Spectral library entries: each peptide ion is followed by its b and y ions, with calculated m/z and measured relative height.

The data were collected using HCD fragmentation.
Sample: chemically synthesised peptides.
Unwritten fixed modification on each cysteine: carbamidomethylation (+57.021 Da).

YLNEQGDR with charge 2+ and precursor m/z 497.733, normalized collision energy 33
BEGIN PEAKS
831.396,"220" [y7]
718.311,"999" [y6]
604.269,"170" [y5]
475.226,"160" [y4]
391.198,"20" [b3]
347.167,"100" [y3]
290.146,"10" [y2]
277.155,"110" [b2]
175.119,"100" [y1]
END PEAKS

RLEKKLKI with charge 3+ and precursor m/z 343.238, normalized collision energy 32
BEGIN PEAKS
768.509,"270" [b6]
758.513,"30" [y6]
655.425,"629" [b5]
629.471,"30" [y5]
527.330,"689" [b4]
501.376,"230" [y4]
448.806,"330" [b7++]
399.235,"999" [b3]
384.758,"500" [b6++]
373.281,"170" [y3]
328.216,"330" [b5++]
315.239,"60" [y5++]
270.192,"619" [b2]
260.197,"699" [y2]
132.102,"390" [y1]
END PEAKS

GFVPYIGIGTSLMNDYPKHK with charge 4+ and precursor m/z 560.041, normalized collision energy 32
BEGIN PEAKS
1232.609,"172" [y10]
1032.493,"448" [y8]
901.453,"689" [y7]
837.438,"413" [y15++]
787.410,"276" [y6]
780.896,"448" [y14++]
734.387,"344" [b7]
695.843,"723" [y12++]
677.366,"241" [b6]
672.383,"482" [y5]
667.332,"276" [y11++]
645.333,"344" [y17+++]
616.808,"482" [y10++]
573.292,"276" [y9++]
564.282,"207" [b5]
516.750,"310" [y8++]
509.319,"758" [y4]
451.230,"172" [y7++]
304.166,"344" [b3]
284.172,"482" [y2]
205.097,"999" [b2]
147.113,"758" [y1]
END PEAKS

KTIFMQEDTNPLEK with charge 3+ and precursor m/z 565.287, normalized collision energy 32
BEGIN PEAKS
1208.562,"30" [b10]
1094.519,"20" [b9]
1073.511,"60" [y9]
993.471,"60" [b8]
945.452,"430" [y8]
878.444,"40" [b7]
816.410,"579" [y7]
749.401,"170" [b6]
701.383,"380" [y6]
621.343,"480" [b5]
602.779,"10" [y10++]
600.335,"240" [y5]
547.763,"20" [b9++]
490.302,"629" [b4]
486.292,"999" [y4]
439.726,"10" [b7++]
389.239,"80" [y3]
375.204,"20" [b6++]
351.195,"10" [y6++]
343.234,"160" [b3]
311.175,"20" [b5++]
276.155,"180" [y2]
243.650,"90" [y4++]
230.150,"80" [b2]
147.113,"160" [y1]
END PEAKS

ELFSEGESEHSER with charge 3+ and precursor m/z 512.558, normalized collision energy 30
BEGIN PEAKS
1146.466,"40" [y10]
1059.434,"80" [y9]
930.391,"250" [y8]
873.370,"60" [y7]
744.327,"270" [y6]
657.295,"70" [y5]
647.271,"420" [y11++]
573.737,"999" [y10++]
530.221,"350" [y9++]
528.253,"180" [y4]
465.699,"649" [y8++]
437.188,"30" [y7++]
391.194,"130" [y3]
372.667,"110" [y6++]
304.162,"30" [y2]
264.630,"40" [y4++]
243.134,"130" [b2]
175.119,"70" [y1]
END PEAKS

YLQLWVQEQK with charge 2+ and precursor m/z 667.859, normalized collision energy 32
BEGIN PEAKS
1171.647,"60" [y9]
1058.563,"370" [y8]
931.504,"110" [b7]
930.504,"699" [y7]
817.420,"999" [y6]
803.445,"30" [b6]
704.377,"40" [b5]
631.341,"689" [y5]
532.273,"549" [y4]
529.785,"10" [y8++]
518.297,"100" [b4]
409.214,"40" [y6++]
405.213,"759" [b3]
404.214,"240" [y3]
277.155,"549" [b2]
275.171,"220" [y2]
147.113,"120" [y1]
END PEAKS

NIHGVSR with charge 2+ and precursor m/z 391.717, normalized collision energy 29
BEGIN PEAKS
668.384,"10" [y6]
555.300,"749" [y5]
418.241,"709" [y4]
365.193,"60" [b3]
361.219,"50" [y3]
334.696,"70" [y6++]
278.154,"999" [y5++]
262.151,"30" [y2]
228.134,"30" [b2]
175.119,"60" [y1]
END PEAKS